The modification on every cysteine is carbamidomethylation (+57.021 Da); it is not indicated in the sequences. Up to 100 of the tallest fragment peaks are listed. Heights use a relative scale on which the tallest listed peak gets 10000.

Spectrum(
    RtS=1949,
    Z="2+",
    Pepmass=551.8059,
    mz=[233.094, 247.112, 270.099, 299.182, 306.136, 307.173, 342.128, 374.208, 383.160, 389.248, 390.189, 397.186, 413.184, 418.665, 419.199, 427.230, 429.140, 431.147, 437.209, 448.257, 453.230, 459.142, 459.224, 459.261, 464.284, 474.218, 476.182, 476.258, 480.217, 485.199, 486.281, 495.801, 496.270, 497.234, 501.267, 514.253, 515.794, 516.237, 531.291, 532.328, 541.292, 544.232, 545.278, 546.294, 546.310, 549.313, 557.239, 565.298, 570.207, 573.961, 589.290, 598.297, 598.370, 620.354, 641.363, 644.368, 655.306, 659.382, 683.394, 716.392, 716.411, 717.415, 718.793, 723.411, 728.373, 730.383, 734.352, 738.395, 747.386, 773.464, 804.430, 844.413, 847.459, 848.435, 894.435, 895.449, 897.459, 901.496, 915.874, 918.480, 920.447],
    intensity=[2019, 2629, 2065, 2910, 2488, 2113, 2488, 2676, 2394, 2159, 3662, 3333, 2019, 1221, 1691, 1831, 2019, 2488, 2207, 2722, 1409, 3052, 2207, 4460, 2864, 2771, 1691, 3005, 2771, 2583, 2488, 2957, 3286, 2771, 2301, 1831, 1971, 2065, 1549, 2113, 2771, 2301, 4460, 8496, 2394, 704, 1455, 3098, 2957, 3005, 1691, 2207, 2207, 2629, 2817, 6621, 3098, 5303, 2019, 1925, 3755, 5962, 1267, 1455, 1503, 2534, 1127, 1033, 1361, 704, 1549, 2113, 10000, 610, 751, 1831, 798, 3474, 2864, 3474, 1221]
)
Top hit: ALAMGLTAAAGR (confidence 99%)
Modifications: none; Share of listed intensity explained: 17%; Bonds covered: 6 of 11; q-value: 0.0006; Taxon: Caulobacter vibrioides; Measured neutral mass: 1101.597 Da; Order not shown by the fragments: A1-L2, T7-A8, A9-R12
Fragment ions:
- y9, 847.459
- y6, 546.294
- y7, 659.382
- y8, 716.411
- y10, 918.480
- y7-18, 641.363
- y4, 374.208

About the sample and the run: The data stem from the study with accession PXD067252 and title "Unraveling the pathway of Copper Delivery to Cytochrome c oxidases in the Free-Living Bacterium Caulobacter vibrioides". The sample was obtained from Caulobacter vibrioides NA1000. Conditions of this sample: strain: NA1000; material: whole cells. Protein digestion was performed with trypsin. For these measurements the instrument was timsTOF Pro.